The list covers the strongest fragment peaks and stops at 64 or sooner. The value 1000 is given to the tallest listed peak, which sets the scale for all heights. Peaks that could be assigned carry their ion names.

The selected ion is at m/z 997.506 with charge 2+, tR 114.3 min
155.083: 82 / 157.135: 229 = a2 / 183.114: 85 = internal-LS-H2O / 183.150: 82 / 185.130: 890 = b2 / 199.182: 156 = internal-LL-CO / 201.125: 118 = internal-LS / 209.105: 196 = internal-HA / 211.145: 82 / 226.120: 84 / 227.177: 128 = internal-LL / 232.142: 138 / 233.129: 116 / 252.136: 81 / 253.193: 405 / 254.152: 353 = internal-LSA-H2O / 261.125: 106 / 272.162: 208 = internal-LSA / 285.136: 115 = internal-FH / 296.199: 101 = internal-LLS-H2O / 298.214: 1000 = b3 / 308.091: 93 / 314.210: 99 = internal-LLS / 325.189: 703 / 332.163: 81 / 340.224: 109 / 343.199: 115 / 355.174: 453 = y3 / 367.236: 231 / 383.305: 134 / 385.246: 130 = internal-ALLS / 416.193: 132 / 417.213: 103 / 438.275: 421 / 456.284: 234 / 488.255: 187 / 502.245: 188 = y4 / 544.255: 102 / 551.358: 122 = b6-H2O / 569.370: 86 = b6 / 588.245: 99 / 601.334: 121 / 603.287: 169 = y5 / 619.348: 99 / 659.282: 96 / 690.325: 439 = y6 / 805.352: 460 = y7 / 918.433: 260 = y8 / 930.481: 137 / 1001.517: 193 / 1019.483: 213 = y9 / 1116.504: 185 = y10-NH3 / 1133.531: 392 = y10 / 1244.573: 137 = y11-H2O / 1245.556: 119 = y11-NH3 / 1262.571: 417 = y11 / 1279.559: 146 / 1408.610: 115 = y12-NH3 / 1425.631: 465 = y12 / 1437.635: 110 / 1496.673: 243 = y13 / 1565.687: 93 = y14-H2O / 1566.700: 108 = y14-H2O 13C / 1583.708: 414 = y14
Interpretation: LALLSAYENTLDSTFHAQ (prob. 99%)
Modifications: none | Elemental formula: C89H136N22O30 | Theoretical neutral mass: 1992.9793 Da | Intensity explained: 65% | Backbone bonds with an ion: 14 of 17 | Precursor neutral mass: 1992.997 Da | Cleavage: one end was not made by the enzyme

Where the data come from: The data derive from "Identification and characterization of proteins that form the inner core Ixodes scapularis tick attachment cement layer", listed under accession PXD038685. The study's record names Ixodes scapularis and Oryctolagus cuniculus. Sample details: extract: urea protein extract, trypsin digest. Enzyme: trypsin. MS instrument: Q Exactive HF.